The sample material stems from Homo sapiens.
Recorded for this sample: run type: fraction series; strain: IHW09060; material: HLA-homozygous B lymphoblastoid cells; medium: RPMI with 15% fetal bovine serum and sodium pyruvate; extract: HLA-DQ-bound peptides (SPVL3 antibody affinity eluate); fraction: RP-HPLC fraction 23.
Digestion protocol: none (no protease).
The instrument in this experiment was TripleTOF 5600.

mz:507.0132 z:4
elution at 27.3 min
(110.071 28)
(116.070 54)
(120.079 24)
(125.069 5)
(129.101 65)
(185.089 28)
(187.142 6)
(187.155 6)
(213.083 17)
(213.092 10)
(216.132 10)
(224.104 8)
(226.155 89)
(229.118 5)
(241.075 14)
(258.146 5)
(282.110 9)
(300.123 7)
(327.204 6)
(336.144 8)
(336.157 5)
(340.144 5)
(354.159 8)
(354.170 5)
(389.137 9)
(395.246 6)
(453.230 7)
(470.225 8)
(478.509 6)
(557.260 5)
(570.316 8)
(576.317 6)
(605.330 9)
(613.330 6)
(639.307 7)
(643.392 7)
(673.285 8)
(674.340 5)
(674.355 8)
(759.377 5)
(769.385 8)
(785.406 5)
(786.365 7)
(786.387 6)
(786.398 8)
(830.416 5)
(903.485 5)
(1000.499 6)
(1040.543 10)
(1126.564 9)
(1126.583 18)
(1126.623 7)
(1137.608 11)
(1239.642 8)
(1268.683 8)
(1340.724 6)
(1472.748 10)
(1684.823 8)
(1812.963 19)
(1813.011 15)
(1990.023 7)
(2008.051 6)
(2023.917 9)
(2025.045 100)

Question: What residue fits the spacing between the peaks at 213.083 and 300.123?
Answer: Gap: 87.040 | Match: serine (S) | Residue mass: 87.032

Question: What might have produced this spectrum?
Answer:
  DPSGLSKTIICHVEGFPKP, 0.90

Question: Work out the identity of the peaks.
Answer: 110.071 [imm(H)]; 116.070 [y1]; 120.079 [imm(F)]; 185.089 [a2]; 213.083 [b2]; 226.155 [y2-H2O]; 258.146 [internal SGL]; 282.110 [b3-H2O]; 300.123 [b3]; 340.144 [internal CHV]; 354.159 [internal ICH]; 453.230 [internal ICHV]; 470.225 [b5]; 557.260 [b6]; 570.316 [internal PSGLSK]; 674.355 [y6]; 769.385 [b15²⁺]; 786.398 [b8]; 1126.564 [y10]; 1239.642 [y11]; 1340.724 [y12]; 1684.823 [b16]; 1812.963 [y17]; 2025.045 [prec]

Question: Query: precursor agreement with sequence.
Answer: The error is -8.1 ppm, given a calculated m/z of 507.0173.

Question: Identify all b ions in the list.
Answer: b2, b3, b5, b6, b8, b15 and b16.

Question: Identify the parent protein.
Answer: CD166 antigen (ALCAM, Q13740), residues 425 to 443.